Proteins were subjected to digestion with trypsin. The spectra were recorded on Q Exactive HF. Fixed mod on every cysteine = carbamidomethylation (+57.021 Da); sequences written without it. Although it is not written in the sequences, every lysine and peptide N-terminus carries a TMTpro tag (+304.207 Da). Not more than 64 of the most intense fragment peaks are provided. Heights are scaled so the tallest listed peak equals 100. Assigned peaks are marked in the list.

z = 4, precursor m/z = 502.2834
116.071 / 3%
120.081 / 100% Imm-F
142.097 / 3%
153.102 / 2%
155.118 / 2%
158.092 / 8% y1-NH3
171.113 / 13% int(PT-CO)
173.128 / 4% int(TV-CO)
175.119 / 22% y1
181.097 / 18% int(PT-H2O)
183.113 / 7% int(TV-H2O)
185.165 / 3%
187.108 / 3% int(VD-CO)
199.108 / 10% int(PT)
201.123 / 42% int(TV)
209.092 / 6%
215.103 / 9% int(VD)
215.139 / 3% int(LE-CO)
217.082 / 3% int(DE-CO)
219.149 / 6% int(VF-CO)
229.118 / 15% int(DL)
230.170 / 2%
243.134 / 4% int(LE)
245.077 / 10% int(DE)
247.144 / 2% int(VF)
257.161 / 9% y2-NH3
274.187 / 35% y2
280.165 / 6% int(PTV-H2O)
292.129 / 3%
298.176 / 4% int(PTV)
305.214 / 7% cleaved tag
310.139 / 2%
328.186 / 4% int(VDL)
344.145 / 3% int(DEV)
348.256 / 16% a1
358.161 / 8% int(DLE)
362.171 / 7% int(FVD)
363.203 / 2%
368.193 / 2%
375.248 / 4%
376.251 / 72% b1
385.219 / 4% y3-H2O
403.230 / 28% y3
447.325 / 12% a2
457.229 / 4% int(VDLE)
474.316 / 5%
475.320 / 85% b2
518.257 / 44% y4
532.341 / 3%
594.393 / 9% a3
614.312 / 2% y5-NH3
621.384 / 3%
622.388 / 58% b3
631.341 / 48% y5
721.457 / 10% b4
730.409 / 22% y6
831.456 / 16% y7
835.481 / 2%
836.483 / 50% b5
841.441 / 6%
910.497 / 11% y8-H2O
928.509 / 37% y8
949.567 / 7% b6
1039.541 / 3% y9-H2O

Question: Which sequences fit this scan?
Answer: AVFVDLEPTVIDEVR
Estimated confidence: 99%

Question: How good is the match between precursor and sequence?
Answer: The calculated m/z is 502.2837, so the error is -0.6 ppm.

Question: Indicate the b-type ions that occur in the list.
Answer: b1, b2, b3, b4, b5 and b6.

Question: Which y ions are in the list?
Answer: y1, y2, y3, y4, y5, y6, y7 and y8.

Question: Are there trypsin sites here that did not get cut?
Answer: There are none.